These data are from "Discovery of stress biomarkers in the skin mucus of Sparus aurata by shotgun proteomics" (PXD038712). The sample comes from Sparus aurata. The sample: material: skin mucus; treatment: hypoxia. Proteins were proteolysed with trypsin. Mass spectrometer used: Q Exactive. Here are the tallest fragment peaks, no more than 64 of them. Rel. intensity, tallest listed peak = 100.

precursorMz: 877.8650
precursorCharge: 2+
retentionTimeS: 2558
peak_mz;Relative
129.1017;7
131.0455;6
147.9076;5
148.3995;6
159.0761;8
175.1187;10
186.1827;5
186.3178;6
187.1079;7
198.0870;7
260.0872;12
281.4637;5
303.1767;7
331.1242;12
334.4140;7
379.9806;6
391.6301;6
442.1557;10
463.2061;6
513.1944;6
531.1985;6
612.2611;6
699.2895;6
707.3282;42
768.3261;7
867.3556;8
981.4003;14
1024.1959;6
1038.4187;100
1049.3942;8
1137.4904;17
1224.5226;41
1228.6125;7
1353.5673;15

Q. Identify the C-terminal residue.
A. Arginine, i.e. R.

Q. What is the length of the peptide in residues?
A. The peptide has 16 residues.

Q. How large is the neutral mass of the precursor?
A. Neutral mass: 1753.715 Da; formula: (m/z − 1.00728) × 2.

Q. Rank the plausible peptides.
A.
  ASGDAESVGNC[Carbamidomethyl]PFC[Carbamidomethyl]QR, probability 0.99

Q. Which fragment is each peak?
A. y1+ at 175.1187; y2+ at 303.1767; y3+ at 463.2061; y5+ at 707.3282; y6+ at 867.3556; y7+ at 981.4003; y8+ at 1038.4187; y9+ at 1137.4904; y10+ at 1224.5226; y11+ at 1353.5673; b2+ at 159.0761; b4+ at 331.1242; b6+ at 531.1985; b3-H2O+ at 198.0870; b6-H2O+ at 513.1944; b8-H2O+ at 699.2895; int. SV at 187.1079; int. SGD at 260.0872

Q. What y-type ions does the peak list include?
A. y1, y2, y3, y5, y6, y7, y8, y9, y10 and y11.

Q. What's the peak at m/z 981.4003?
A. mz=981.4003; ion=y7+; description=the last 7 residues (NCPFCQR), charge 1+

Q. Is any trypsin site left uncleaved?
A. No missed cleavages.